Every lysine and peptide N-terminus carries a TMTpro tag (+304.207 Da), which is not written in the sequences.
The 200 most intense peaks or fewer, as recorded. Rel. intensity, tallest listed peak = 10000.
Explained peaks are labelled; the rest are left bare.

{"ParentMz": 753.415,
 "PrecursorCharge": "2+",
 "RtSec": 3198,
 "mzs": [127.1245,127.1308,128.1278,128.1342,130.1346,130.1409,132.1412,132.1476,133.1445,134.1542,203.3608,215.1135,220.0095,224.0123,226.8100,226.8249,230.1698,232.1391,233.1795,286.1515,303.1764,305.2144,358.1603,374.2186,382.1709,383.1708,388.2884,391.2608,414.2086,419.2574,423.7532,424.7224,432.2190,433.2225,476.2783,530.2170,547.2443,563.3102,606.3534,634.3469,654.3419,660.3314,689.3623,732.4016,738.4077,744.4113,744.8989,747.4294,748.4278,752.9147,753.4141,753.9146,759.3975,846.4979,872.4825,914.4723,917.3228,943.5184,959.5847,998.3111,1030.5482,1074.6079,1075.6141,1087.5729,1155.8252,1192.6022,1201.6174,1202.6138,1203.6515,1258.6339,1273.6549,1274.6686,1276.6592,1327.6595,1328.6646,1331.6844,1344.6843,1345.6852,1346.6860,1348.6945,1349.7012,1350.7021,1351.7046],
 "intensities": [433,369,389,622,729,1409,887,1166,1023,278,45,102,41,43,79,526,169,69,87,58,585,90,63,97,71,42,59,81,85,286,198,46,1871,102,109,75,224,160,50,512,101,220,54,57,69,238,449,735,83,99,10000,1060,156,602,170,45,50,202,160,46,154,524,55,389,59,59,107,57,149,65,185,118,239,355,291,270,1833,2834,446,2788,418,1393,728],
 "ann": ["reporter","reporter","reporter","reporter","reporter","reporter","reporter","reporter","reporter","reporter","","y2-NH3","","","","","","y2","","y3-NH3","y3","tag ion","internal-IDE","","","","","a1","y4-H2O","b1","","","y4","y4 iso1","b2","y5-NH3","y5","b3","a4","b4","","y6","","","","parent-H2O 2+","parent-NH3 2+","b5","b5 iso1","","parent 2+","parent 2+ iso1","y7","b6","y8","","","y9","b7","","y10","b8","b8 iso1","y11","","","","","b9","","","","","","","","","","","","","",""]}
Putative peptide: NGSALVIDEAGR
Confidence in the match: firm, 99%
Modifications: only the fixed ones; Monoisotopic mass: 1504.8170 Da; Intensity explained: 66%; Bond coverage: 10 of 11; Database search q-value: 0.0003; Taxon: Bdellovibrio bacteriovorus

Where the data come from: The sample was obtained from Bdellovibrio bacteriovorus HD100. Sample conditions: strain: HD100 and K-12 MG1655; material: cell pellet; genotype: wild type; medium: Ca/HEPES buffer. Cleavage enzyme: trypsin. Instrument of acquisition: Orbitrap Fusion Lumos.